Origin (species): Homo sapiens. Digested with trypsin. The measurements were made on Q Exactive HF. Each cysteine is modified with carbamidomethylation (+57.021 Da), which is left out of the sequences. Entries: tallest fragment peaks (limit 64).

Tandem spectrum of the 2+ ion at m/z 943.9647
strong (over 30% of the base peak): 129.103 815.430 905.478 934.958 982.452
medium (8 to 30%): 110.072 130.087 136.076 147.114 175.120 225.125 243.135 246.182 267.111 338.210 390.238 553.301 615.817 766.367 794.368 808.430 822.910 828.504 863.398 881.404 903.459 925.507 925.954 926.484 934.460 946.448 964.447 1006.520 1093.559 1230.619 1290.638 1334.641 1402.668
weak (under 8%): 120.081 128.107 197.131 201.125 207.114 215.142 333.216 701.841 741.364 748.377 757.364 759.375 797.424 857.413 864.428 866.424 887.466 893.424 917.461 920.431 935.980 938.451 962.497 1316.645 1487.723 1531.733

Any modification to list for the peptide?
Yes, modified as follows: acetylation on the N-terminus.

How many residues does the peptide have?
18 residues in total.

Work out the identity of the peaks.
147.114 y1 +K, 246.182 y2 +V, 333.216 y3 +S, 390.238 y4 +G, 553.301 y5 +Y, 808.430 y8 +PSA, 905.478 y9 +P, 1006.520 y10 +T, 1093.559 y11 +S, 1230.619 y12 +H, 615.817 y12^2, 1402.668 y14 +GD, 701.841 y14^2, 766.367 y15^2 +E, 822.910 y16^2 +L, 866.424 y17^2 +S, 243.135 b2 +[Acetyl]-LS, 794.368 b7, 881.404 b8 +S, 982.452 b9 +T, 1334.641 b13, 129.103 y1-H2O, 130.087 y1-NH3, 887.466 y9-H2O, 757.364 y15-H2O^2, 857.413 y17-H2O^2, 225.125 b2-H2O, 338.210 b3-H2O, 863.398 b8-H2O, 964.447 b9-H2O, 128.107 a1, 215.142 a2, 934.958 p-H2O^2, 201.125 SL internal, 110.072 immonium H, 136.076 immonium Y

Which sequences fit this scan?
[Acetyl]-LSLEGDHSTPPSAYGSVK (very likely)

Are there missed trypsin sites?
No missed sites.